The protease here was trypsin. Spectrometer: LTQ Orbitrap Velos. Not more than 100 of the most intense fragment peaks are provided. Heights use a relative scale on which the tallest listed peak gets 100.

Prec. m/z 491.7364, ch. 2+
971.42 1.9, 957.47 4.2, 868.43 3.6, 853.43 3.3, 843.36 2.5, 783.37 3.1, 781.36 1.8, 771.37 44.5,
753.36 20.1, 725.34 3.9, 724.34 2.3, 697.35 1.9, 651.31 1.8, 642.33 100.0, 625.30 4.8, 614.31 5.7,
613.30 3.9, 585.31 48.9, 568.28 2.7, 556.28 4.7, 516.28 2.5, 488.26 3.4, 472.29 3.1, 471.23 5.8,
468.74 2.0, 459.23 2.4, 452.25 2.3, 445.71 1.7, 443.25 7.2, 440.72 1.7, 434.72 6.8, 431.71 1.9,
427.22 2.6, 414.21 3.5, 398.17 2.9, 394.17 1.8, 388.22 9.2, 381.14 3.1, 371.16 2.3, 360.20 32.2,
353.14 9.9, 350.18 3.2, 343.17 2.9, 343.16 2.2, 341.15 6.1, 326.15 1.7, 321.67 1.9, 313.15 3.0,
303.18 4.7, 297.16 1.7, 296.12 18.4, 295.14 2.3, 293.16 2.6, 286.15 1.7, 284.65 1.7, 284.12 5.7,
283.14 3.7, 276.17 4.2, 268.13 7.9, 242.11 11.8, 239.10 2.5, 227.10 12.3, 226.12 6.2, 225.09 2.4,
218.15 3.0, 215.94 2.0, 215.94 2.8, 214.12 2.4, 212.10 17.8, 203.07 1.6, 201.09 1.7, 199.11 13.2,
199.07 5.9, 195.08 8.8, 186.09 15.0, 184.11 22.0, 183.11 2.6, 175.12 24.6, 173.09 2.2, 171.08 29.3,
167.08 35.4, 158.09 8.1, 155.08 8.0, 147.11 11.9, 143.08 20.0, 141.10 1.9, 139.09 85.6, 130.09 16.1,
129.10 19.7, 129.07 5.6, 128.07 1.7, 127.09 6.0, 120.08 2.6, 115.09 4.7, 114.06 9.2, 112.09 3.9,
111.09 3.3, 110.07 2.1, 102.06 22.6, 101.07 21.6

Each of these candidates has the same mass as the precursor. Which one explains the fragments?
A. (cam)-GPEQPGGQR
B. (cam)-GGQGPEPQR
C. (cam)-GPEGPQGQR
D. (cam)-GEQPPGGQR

Answer: C
Matched ions (b and y): 10 for A, 4 for B, 14 for C and 5 for D.

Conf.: probable, 85%
Fragment annotation: imm Q = 101.07 | imm E = 102.06 | imm R-NH3 = 112.09 | GP-CO internal = 127.09 | GP internal = 155.08 | y1-NH3 = 158.09 | y1 = 175.12 | a2 = 184.11 | QG internal = 186.09 | PE-CO internal = 199.11 | b2 = 212.10 | PQ internal = 226.12 | PE internal = 227.10 | GPQ internal = 283.14 | PEG internal = 284.12 | y5-NH3++ = 284.65 | y2-NH3 = 286.15 | y5++ = 293.16 | y2 = 303.18 | a3 = 313.15 | y6++ = 321.67 | b3 = 341.15 | y3-NH3 = 343.17 | y3 = 360.20 | b4 = 398.17 | y8++ = 434.72 | y4-NH3 = 471.23 | y4 = 488.26 | y5-NH3 = 568.28 | y5 = 585.31 | y6-NH3 = 625.30 | y6 = 642.33 | y7-H2O = 753.36 | y7 = 771.37 | y8 = 868.43